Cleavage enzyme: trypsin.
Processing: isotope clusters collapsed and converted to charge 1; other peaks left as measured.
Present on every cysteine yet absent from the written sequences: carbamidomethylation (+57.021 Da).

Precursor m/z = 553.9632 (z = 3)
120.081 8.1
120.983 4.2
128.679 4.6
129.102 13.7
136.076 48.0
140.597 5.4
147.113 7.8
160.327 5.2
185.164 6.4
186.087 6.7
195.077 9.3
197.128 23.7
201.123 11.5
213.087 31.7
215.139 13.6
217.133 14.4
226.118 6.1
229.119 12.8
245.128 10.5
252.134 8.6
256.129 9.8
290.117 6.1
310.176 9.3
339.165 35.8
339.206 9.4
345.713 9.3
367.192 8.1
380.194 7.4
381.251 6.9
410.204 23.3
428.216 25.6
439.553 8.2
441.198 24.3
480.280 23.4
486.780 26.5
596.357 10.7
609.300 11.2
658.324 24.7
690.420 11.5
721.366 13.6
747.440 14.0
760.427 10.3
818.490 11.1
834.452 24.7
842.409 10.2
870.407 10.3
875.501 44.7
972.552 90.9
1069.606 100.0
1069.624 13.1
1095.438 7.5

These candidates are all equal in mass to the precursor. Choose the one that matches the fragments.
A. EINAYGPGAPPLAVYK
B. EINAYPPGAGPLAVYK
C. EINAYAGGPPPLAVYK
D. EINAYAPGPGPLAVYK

B, namely EINAYPPGAGPLAVYK. Matched b and y ions per candidate: 7 for A, 12 for B, 7 for C and 8 for D.

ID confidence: 99%
Labelled peaks: 1069.606 (y11); 972.552 (y10); 136.076 (imm Y); 875.501 (y9); 339.165 (b3-H2O); 486.780 (y10++); 428.216 (b4); 480.280 (y4); 410.204 (b4-H2O); 747.440 (y7); 129.102 (y1-H2O); 215.139 (a2); 690.420 (y6); 842.409 (b8); 339.206 (int. AGPL); 310.176 (y2); 345.713 (y6++); 252.134 (int. PPG); 147.113 (y1); 380.194 (int. PPGAG); 381.251 (int. PLAV); 186.087 (int. NA); 226.118 (int. PGA)